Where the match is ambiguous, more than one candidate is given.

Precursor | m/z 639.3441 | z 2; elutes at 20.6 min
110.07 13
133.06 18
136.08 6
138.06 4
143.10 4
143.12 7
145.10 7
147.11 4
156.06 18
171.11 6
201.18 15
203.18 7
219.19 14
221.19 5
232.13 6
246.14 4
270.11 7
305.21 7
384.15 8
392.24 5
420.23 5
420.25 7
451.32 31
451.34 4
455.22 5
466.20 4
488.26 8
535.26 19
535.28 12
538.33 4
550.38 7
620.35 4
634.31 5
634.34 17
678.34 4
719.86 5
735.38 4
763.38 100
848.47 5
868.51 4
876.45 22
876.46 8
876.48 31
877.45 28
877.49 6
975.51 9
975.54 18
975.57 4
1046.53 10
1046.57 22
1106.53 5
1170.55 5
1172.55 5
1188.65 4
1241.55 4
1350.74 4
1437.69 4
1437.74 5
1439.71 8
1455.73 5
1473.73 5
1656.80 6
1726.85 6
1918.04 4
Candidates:
#1 (itraq8)-DDVELVAVN: confident
Modified residues: an iTRAQ 8-plex tag on the N-terminus; Chemical formula: C48[13C]7H92N13[15N]O20; Calculated monoisotopic mass: 1276.6818 Da; Mass error: -6.3 ppm; Share of listed intensity explained: 36%; Cleavages seen: 8 of 8; Observed mass: 1276.674 Da; Peptide ends: one end was not made by the enzyme; Residues the ladder does not order: none
Peaks accounted for: y1 (133.06), y2 (232.13), tag ion (305.21), a1 (392.24), b1 (420.25), b2 (535.26), b3 (634.34), a4 (735.38), b4 (763.38), a5 (848.47), b5 (876.46), b6 (975.54), b7 (1046.57)

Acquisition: The analysed material came from Arachis hypogaea. Experimental condition: run type: fraction series; material: shell; extract: high-pH reversed-phase peptide fraction; itraq channels: mixed treatment conditions. The enzyme used for digestion was trypsin. The peptides were measured on TripleTOF 5600.